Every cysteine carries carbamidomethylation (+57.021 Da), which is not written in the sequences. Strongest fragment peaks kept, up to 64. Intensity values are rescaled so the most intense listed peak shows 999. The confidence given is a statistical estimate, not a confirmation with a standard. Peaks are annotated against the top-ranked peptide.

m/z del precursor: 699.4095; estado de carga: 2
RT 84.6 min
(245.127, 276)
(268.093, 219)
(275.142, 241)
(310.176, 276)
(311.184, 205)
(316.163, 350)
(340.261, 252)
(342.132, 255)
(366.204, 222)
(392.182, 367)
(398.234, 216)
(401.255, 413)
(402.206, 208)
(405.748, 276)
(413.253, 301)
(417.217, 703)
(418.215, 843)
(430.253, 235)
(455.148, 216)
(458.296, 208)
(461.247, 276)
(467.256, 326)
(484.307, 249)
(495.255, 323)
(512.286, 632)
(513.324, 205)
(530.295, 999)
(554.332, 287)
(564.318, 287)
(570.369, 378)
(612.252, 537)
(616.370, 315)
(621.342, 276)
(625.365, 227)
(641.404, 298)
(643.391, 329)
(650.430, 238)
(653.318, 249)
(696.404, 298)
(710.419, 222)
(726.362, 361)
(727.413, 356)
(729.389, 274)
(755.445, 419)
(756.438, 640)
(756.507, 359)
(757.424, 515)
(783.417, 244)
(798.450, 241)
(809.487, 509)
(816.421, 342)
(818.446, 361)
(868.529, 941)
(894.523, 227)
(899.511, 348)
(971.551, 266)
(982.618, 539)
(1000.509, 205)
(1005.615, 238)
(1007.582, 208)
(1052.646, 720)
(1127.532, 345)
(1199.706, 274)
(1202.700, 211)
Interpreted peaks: 570.369 is y6, 641.404 is y7 +A, 755.445 is y8 +N, 868.529 is y9 +I, 1052.646 is y11 +AL, 1199.706 is y12 +F, 417.217 is b4, 530.295 is b5 +L, 643.391 is b6 +I, 757.424 is b7 +N, 899.511 is b9 +AA, 512.286 is b5-H2O, 625.365 is b6-H2O
Best match: TPFALINAAAIAPK
Conf.: confident
Calculated monoisotopic mass: 1396.8078 Da | Matched intensity: 30% | Backbone bonds with an ion: 8 of 13 | Order not shown by the fragments: T1-P2, A10-K14

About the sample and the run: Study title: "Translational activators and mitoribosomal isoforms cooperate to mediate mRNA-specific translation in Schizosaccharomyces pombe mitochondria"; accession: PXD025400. Source species: Schizosaccharomyces pombe 927. Conditions of this sample: material: mitochondria; extract: anti-cMyc immunoprecipitate. Digested with trypsin. Recorded on timsTOF Pro.